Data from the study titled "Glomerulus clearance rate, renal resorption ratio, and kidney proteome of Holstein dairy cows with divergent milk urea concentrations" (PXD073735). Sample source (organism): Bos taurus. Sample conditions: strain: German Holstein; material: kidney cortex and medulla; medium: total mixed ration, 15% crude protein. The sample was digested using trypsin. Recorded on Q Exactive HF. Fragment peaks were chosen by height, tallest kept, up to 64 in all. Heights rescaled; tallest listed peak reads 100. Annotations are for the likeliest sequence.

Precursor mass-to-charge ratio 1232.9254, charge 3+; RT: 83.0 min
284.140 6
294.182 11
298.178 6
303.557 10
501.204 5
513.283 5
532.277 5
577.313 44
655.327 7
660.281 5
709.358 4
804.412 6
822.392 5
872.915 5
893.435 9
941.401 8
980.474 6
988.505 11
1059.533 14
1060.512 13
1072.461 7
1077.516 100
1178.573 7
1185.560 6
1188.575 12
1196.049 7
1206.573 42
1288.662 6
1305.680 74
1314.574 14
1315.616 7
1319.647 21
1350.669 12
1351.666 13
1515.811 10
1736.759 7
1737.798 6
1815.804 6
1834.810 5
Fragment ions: 284.140 internal-PW; 294.182 y2; 298.178 internal-PIS; 577.313 y4; 822.392 y6; 893.435 y7; 980.474 y8; 988.505 b9; 1059.533 b10; 1060.512 y9-NH3; 1077.516 y9; 1196.049 y21²⁺; 1206.573 y10; 1288.662 b12-NH3; 1305.680 b12; 1319.647 y11; 1515.811 b14; 1736.759 y15
Shortlist:
1. KIGYNPDTVAFVPISGWNGDNMLEPSANMPWFK isolated at M+1, 0.50
2. KIGYNPDTVAFVPISGWNGDDMLEPSANMPWFK, 0.40
More than one peptide fits the precursor and some of the fragments.